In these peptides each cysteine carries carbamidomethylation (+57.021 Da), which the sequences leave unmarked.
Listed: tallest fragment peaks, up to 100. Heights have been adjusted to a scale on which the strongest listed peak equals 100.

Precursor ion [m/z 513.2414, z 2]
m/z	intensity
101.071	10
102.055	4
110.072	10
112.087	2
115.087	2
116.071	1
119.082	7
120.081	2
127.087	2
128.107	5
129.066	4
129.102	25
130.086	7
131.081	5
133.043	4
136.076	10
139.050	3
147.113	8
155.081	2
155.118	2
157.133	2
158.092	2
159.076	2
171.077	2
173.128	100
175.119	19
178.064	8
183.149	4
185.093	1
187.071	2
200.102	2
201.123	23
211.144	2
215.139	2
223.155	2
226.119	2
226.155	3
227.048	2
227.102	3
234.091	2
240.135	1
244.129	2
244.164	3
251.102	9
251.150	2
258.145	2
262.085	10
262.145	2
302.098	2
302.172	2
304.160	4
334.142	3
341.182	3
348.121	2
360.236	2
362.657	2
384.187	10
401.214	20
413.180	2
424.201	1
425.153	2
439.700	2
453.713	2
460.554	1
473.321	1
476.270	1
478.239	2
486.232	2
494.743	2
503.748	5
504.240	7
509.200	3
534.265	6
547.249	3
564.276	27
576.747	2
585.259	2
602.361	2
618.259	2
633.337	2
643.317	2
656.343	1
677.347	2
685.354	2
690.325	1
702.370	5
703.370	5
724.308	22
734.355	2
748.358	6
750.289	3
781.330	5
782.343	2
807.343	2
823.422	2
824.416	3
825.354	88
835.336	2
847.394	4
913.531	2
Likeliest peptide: TVTCYPER
Reliability: secure, 99%
Modified residues: only the fixed ones
Chemical formula: C43H68N12O15S
Monoisotopic mass: 1024.4648 Da
Matched intensity: 58%
Cleavages seen: 6 of 7
Species: Homo sapiens
Precursor neutral mass: 1024.468 Da
Order not fixed by the main ion series: T1-V2
Peak assignments: 102.06 immonium E, 112.09 immonium R-NH3, 133.04 immonium C(cam), 136.08 immonium Y, 158.09 y1-NH3, 173.13 a2, 175.12 y1, 201.12 b2, 227.10 internal PE, 234.09 internal TC-CO, 262.09 internal TC, 302.17 b3, 304.16 y2, 362.66 y5++, 384.19 y3-NH3, 401.21 y3, 413.18 y6++, 453.71 y7-H2O++, 547.25 y4-NH3, 564.28 y4, 724.31 y5, 807.34 y6-H2O, 825.35 y6

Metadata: The sample material stems from Homo sapiens. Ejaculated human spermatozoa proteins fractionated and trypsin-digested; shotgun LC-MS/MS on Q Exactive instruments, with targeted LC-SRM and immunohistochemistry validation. Protein digestion was performed with trypsin. Precursors were fragmented using HCD.